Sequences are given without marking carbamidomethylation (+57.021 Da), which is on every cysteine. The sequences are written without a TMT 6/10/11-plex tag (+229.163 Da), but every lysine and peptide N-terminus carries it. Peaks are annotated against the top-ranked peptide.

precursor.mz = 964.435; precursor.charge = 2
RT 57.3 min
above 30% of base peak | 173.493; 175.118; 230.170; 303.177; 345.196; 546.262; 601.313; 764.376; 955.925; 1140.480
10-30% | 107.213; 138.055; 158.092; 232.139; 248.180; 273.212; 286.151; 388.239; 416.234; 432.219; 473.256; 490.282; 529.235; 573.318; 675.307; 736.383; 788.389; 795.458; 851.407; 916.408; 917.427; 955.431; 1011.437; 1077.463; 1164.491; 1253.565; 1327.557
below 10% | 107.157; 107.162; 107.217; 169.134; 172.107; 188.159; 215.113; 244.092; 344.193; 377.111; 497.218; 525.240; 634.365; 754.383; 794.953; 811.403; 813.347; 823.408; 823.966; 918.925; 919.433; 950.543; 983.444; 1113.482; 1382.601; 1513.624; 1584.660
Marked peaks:
- y1 +R, 175.118
- y2 +G, 232.139
- y3 +A, 303.177
- y4 +E, 432.219
- y5 +N, 546.262
- y6 +E, 675.307
- y7 +I, 788.389
- y8 +E, 917.427
- y9 +C, 1077.463
- y10 +S, 1164.491
- y11 +Y, 1327.557
- b1 +D, 345.196
- b2 +A, 416.234
- b3 +G, 473.256
- b4 +Q, 601.313
- b5 +Y, 764.376
- b6 +S, 851.407
- b7 +C, 1011.437
- b8 +E, 1140.480
- b9 +I, 1253.565
- b10 +E, 1382.601
- y1-NH3, 158.092
- y2-NH3, 215.113
- y3-NH3, 286.151
- y5-NH3, 529.235
- a2, 388.239
- a4, 573.318
- a5, 736.383
- a6, 823.408
- a7, 983.444
- precursor-H2O++, 955.431
- precursor-NH3++, 955.925
- int(EN), 244.092
- int(SCE), 377.111
- cleaved tag, 230.170
Candidate: DAGQYSCEIENEAGR (near certain, 99%)
Elemental formula: C75[13C]4H123N22[15N]O31S; Intensity explained: 70%; Bond coverage: 14 of 14; Neutral mass: 1926.855 Da

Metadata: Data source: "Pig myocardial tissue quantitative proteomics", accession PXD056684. The sample was obtained from Sus scrofa domesticus. Digested with trypsin. Acquisition details: instrument Orbitrap Fusion, fragmentation HCD.